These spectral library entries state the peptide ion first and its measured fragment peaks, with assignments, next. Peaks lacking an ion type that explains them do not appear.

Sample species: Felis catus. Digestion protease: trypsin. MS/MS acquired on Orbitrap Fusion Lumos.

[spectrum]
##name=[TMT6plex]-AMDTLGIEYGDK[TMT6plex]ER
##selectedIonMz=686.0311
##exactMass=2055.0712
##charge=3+
# ProductMz Height annotation
136.075 158 imm(Y)
175.118 325 y1
230.169 999 cleaved tag
273.212 133 a1
301.205 111 b1
331.213 233 y3^2
432.249 130 b2
498.768 339 y6^2
547.273 321 b3
648.321 328 b4
755.409 468 y11^2
818.426 412 b6
941.477 329 b13^2
996.534 172 y6
1060.554 227 b8
1295.676 162 y9
Confidence: confident, 99%

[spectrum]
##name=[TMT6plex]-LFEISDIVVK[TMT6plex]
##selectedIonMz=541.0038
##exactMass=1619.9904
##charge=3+
# ProductMz Height annotation
120.080 200 imm(F)
230.170 187 cleaved tag
343.254 100 b1
376.275 451 y1
475.344 721 y2
490.322 96 b2
574.412 419 y3
591.369 40 a3
619.365 483 b3
687.494 31 y4
732.449 144 b4
819.479 53 b5
916.496 58 b6-H2O
934.508 999 b6
1047.592 145 b7
Confidence: confident, 99%

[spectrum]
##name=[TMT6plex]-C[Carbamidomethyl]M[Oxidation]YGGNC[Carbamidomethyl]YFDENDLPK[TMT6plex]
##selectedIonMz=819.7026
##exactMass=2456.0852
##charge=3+
# ProductMz Height annotation
120.080 340 imm(F)
136.075 508 imm(Y)
230.170 471 cleaved tag
376.275 211 y1
390.200 69 b1
473.328 999 y2
537.237 99 b2
586.412 111 y3
700.298 86 b3
701.441 71 y4
757.320 99 b4
814.343 121 b5
864.385 111 b6-CH4SO
928.381 138 b6
1059.551 74 y7
1088.416 168 b7
Confidence: confident, 99%

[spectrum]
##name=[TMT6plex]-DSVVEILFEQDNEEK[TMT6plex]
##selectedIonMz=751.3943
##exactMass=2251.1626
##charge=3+
# ProductMz Height annotation
102.055 84 imm(E)
120.080 288 imm(F)
230.169 873 cleaved tag
376.275 999 y1
487.307 143 y2-H2O
505.317 885 y2
531.297 166 b3
630.364 157 b4
634.359 116 y3
748.403 164 y4
759.407 887 b5
863.431 151 y5
872.492 534 b6
974.464 110 y6-NH3
985.573 218 b7
1120.532 67 y7
Confidence: confident, 99%